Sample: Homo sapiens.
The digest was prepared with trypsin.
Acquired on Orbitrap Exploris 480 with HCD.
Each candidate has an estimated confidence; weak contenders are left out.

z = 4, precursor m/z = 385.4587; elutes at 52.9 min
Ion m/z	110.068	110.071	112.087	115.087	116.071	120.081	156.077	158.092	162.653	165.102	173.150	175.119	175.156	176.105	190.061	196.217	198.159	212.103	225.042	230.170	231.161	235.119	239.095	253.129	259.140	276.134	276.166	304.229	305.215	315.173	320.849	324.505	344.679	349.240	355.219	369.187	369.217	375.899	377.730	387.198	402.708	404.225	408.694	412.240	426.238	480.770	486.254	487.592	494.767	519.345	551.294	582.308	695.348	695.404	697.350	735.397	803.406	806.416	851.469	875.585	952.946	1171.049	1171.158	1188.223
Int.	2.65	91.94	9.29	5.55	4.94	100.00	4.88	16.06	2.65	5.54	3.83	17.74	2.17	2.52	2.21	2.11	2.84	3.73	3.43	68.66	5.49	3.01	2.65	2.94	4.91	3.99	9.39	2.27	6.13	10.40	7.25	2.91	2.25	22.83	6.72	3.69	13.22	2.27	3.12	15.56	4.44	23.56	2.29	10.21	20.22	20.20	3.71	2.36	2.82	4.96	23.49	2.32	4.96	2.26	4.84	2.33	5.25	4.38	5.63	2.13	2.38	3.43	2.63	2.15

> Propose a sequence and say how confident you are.
(tmtpro)-RFENHFQTR
Certainty: very high, 99%

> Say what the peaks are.
immonium H: 110.071
immonium R-NH3: 112.087
immonium F: 120.081
y1-NH3: 158.092
y1: 175.119
b1(2+): 231.161
y2-NH3: 259.140
FQ internal: 276.134
y2: 276.166
cleaved tag: 305.215
y5(2+): 344.679
b3(2+): 369.217
y3-NH3: 387.198
y3: 404.225
b4(2+): 426.238
b5-NH3(2+): 486.254
b5(2+): 494.767
y4: 551.294
b4: 851.469